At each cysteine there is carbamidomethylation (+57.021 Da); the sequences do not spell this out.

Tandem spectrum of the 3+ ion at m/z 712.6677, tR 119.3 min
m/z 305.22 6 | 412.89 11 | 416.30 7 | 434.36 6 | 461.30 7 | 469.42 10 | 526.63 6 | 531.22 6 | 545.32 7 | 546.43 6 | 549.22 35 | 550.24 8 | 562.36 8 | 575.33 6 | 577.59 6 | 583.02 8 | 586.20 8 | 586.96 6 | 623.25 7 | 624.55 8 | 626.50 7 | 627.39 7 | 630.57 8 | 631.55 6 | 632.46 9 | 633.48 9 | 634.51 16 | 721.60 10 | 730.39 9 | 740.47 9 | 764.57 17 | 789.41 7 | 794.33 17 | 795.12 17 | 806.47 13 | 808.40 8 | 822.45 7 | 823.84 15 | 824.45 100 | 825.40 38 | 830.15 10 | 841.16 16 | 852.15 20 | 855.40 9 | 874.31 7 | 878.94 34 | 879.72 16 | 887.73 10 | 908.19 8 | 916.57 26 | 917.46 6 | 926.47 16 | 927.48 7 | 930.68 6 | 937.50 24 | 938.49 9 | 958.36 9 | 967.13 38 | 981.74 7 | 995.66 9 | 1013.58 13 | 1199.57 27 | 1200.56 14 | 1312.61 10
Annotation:
- 305.22: y3
- 434.36: y4
- 549.22: y5
- 824.45: y7
- 412.89: y7^2
- 937.50: y8
- 469.42: y8^2
- 562.36: y10^2
- 627.39: b5
- 740.47: b6
- 855.40: b7
- 926.47: b8
- 1013.58: b9
- 1199.57: b11
- 1312.61: b12
- 730.39: b13^2
- 794.33: b14^2
- 852.15: b15^2
- 916.57: b16^2
- 967.13: b17^2
- 995.66: b18^2
- 416.30: y4-H2O
- 531.22: y5-H2O
- 806.47: y7-H2O
- 632.46: y12-H2O^2
- 721.60: b13-H2O^2
- 550.24: y5 13C
- 825.40: y7 13C
- 927.48: b8 13C
- 938.49: y8 13C
- 1200.56: b11 13C
Match: NDIHFLDASGELFQDETGK
Certainty: very strong, 99%
Modifications: none; Elemental formula: C93H138N24O34; Precursor mass error: +0.3 ppm; Explained intensity: 62%; Source protein: Hydantoin utilization protein (hyuA, Q6MP10); Residues: 213-231; Residues the ladder does not order: N1-F5, G10-E11

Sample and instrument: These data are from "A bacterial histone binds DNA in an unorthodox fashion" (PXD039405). Experimental condition: organism: Bdellovibrio bacteriovorus; material: cells; extract: sucrose gradient top fraction (soluble cytosolic proteins); method: LTQ Orbitrap Velos, CID, 120 min stepped gradient. Proteolysis was carried out with trypsin. The technique used to fragment the peptides was CID. Fragment m/z values are accurate only to about 0.5.